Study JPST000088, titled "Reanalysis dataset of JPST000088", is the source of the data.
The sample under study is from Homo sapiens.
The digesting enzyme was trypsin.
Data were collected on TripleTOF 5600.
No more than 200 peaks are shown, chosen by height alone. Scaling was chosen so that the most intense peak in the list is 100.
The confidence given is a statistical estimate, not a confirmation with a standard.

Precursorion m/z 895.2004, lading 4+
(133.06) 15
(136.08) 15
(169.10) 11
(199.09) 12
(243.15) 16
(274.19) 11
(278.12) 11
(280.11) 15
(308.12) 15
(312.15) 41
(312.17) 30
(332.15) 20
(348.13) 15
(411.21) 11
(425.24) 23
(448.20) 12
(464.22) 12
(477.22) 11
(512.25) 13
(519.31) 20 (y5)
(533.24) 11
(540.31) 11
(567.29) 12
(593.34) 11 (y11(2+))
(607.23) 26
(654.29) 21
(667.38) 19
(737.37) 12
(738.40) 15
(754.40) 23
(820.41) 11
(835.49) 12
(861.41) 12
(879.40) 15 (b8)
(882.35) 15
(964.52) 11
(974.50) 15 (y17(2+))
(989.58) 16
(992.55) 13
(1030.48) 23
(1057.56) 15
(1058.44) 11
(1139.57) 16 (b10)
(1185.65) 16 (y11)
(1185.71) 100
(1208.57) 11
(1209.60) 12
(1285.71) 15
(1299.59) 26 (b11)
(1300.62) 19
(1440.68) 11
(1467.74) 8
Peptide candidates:
#1 IQEGEAHNIFC[Carbamidomethyl]PAYDC[Carbamidomethyl]FQLVPVDIIESVVSK (60%)
Measured neutral mass: 3576.772 Da